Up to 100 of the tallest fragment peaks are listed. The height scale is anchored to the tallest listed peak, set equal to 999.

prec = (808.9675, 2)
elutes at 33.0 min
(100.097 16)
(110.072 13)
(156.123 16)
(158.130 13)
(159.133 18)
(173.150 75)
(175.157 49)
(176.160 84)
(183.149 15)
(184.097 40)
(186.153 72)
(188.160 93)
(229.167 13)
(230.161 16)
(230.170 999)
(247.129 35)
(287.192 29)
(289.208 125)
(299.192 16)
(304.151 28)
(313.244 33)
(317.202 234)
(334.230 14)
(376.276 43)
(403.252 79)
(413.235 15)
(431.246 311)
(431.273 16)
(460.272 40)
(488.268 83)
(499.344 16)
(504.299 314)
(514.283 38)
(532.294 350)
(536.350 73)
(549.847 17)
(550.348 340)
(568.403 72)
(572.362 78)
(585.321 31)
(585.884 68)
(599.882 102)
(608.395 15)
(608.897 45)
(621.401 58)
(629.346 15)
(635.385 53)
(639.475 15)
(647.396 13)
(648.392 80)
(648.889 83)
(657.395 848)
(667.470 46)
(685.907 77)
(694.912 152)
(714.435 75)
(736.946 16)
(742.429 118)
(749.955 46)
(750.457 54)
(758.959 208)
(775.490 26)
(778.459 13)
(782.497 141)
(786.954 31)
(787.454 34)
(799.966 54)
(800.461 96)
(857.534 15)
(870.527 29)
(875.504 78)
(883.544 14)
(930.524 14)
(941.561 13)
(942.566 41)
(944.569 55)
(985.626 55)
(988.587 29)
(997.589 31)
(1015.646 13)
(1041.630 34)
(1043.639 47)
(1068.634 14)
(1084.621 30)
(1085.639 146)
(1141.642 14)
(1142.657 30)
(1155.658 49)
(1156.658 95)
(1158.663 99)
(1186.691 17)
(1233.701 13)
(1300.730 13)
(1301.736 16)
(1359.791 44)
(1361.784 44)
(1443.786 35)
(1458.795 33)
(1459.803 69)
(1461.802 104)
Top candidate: (+229.16)-SNTPIK(+100.02)VDGK(+229.16) (prob. 0.80)
Matched peaks: 230.170 (intact tag), 289.208 (a1), 317.202 (b1), 376.276 (y1), 403.252 (a2), 413.235 (b2-18), 431.246 (b2), 504.299 (a3), 514.283 (b3-18), 532.294 (b3), 629.346 (b4), 647.396 (y4), 714.435 (a5), 742.429 (b5), 799.966 (p-18^2+), 800.461 (p-17^2+), 875.504 (y5), 988.587 (y6), 1085.639 (y7), 1186.691 (y8), 1300.730 (y9), 1301.736 (y9 M+1)

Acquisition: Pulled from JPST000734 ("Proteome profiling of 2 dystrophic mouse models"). The sample originates from Mus musculus. Conditions of this sample: strain: C57BL/6 background; material: tibialis anterior muscle; health: mixed: healthy and Duchenne muscular dystrophy models; time: 80 weeks of age; multiplexed genotypes: wild type, mdx, mdx52 (3 mice each); fraction: IEF fraction 47. Enzymatic digestion was performed using trypsin. Measured on Q Exactive (HCD).